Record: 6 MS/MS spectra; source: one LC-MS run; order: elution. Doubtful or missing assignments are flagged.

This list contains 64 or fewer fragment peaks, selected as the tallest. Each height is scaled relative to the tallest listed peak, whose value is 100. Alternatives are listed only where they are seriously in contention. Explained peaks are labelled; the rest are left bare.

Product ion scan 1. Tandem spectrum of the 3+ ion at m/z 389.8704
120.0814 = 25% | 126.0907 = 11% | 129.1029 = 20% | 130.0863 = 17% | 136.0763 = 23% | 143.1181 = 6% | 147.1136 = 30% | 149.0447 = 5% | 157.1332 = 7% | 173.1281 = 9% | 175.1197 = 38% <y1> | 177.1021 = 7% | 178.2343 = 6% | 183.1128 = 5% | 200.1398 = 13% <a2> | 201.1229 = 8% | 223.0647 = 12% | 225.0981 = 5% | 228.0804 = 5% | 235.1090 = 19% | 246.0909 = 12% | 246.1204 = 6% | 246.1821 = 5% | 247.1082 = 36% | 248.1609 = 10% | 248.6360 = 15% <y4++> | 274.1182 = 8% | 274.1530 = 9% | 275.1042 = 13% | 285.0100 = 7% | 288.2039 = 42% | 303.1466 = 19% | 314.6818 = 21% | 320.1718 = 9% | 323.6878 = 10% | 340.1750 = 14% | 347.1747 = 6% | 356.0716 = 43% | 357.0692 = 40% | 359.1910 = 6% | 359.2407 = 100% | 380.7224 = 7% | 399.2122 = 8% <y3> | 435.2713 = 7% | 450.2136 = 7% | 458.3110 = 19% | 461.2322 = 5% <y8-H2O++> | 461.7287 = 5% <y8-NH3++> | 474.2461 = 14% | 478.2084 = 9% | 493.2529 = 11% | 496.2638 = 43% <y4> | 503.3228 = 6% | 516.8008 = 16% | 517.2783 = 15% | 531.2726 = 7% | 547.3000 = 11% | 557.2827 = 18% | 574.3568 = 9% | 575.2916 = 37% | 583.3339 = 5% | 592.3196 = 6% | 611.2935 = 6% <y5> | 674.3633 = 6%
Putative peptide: NLQSLDPSHR at M+1
Match confidence: 0.55
Neutral mass: 1166.589 Da (M+1 peak)

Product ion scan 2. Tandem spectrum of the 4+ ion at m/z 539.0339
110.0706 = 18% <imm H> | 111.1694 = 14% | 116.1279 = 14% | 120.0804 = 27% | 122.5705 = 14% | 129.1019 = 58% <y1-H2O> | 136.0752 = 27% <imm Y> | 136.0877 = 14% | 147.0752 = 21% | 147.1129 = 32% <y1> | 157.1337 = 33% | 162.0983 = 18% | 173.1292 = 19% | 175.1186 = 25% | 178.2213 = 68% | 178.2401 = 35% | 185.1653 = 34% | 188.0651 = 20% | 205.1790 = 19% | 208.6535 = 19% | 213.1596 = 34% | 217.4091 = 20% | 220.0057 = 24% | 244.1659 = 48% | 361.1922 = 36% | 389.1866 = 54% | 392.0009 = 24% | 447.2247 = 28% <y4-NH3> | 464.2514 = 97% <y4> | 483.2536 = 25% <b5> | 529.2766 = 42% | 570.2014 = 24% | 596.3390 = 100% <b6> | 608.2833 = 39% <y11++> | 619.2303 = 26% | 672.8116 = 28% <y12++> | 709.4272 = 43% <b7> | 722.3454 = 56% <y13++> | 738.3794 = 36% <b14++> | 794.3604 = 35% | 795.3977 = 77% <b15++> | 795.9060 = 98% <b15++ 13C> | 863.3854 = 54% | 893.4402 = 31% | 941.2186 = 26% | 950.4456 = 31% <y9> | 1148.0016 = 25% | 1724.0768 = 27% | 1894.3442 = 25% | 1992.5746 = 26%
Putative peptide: KPEAGLLVEQHSGENVPYGK at M+1
Match confidence: 0.99
Molecular formula: C95H150N26O31; Intensity explained: 45%; Bond coverage: 10 of 19; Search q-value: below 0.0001; Organism: Mus musculus; Neutral mass: 2152.106 Da (M+1 peak)

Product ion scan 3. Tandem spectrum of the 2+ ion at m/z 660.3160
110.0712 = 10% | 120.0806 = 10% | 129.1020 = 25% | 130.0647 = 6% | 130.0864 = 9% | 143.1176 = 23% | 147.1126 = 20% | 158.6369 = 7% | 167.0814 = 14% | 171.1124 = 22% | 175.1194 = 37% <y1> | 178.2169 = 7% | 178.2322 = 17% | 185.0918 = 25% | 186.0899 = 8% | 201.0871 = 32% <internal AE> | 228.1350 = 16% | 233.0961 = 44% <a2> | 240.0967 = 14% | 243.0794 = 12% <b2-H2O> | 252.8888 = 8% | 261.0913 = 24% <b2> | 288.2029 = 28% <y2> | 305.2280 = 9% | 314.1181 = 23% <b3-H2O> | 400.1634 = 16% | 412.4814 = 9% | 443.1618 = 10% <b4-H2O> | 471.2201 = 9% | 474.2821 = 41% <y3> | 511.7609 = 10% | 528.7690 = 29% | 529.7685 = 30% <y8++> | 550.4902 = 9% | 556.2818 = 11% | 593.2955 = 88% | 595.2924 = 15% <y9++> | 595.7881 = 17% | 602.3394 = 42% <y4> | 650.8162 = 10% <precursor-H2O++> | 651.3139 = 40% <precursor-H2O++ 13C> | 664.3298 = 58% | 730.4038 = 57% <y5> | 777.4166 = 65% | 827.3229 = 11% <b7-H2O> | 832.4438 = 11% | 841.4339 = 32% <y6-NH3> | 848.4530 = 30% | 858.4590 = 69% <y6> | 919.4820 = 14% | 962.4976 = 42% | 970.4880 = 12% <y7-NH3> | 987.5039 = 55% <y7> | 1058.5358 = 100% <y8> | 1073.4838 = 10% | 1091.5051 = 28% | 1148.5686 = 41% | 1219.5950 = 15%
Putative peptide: EMAEQQQWLR at M+1
Match confidence: 0.99
Molecular formula: C56H87N17O18S; Intensity explained: 49%; Bond coverage: 9 of 9; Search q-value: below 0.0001; Organism: Mus musculus; Neutral mass: 1318.617 Da (M+1 peak)

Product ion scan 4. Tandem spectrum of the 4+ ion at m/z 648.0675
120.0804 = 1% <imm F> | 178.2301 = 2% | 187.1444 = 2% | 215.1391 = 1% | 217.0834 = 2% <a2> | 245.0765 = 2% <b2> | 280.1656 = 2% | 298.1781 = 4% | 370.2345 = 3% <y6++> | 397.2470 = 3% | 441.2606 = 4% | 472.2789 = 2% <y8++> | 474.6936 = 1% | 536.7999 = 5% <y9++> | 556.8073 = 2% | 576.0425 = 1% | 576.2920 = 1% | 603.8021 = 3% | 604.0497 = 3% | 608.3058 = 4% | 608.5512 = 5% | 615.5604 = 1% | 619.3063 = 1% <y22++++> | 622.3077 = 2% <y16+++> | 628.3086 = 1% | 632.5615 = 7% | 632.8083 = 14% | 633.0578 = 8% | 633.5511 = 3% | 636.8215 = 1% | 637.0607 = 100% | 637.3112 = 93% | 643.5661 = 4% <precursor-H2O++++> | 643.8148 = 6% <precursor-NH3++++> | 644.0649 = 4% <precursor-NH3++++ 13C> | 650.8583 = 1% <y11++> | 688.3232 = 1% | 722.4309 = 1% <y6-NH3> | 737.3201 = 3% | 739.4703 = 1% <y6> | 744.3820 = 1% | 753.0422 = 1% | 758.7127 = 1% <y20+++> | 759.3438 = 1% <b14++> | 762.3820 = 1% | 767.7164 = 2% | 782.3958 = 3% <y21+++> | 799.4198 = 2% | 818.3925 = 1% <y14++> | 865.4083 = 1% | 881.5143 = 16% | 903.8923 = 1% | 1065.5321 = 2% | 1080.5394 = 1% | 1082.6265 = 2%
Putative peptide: DEAGRPVQTPAEIDEGFPLTRPR with a calcium ion in place of two protons (+37.947 Da) (unlocalised)
Match confidence: 0.40
Neutral mass: 2588.241 Da

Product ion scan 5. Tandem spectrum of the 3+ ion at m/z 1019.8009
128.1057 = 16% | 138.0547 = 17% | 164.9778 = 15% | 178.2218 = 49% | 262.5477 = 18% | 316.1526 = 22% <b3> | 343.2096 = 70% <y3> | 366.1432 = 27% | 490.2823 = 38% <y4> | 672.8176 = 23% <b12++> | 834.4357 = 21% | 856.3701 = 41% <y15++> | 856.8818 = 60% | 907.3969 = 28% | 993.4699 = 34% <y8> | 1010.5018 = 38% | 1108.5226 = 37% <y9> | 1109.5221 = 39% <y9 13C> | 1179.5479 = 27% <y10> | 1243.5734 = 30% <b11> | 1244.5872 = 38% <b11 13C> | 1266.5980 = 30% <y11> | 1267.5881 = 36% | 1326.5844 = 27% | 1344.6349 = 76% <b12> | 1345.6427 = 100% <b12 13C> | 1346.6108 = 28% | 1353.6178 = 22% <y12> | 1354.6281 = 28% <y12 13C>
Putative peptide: VTDLDDARVEETPC[+57.0215]TSSADC[+57.0215]TLEFPAR at M+2
Match confidence: 0.90
Molecular formula: C125H199N35O50S2; Intensity explained: 63%; Bond coverage: 10 of 26; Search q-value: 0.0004; Organism: Mus musculus; Neutral mass: 3056.381 Da (M+2 peak)

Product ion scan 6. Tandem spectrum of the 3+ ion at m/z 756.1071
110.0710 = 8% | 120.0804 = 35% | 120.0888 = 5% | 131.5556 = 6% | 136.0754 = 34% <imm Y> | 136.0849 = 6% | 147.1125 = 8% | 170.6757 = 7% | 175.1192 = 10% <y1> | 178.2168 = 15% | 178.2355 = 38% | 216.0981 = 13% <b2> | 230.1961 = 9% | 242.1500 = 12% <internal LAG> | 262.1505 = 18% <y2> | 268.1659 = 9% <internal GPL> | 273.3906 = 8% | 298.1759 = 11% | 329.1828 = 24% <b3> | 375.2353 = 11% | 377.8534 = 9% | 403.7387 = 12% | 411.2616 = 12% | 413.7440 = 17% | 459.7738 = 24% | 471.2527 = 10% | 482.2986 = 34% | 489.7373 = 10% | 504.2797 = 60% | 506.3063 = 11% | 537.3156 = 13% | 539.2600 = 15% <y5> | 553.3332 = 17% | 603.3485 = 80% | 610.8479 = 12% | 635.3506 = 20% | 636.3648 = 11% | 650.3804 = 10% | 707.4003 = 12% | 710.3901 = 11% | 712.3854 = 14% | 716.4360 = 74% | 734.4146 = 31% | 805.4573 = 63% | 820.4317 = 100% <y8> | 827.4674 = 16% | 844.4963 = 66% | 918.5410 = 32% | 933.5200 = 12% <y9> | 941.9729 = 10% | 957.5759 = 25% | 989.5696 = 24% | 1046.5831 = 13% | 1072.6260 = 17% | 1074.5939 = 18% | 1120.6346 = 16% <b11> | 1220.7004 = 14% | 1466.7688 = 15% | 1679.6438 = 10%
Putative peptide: SQLIQPSGPLVVLLPLAGGYSR at M+1
Match confidence: 0.90
Molecular formula: C104H173N27O29; Intensity explained: 21%; Bond coverage: 8 of 21; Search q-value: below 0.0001; Organism: Mus musculus; Neutral mass: 2265.299 Da (M+1 peak)

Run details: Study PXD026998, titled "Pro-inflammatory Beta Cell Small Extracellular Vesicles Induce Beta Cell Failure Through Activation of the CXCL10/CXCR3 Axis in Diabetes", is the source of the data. Organism of origin: Mus musculus. Protease for the digest: trypsin. Fragmentation: HCD; instrument: Orbitrap Fusion Lumos.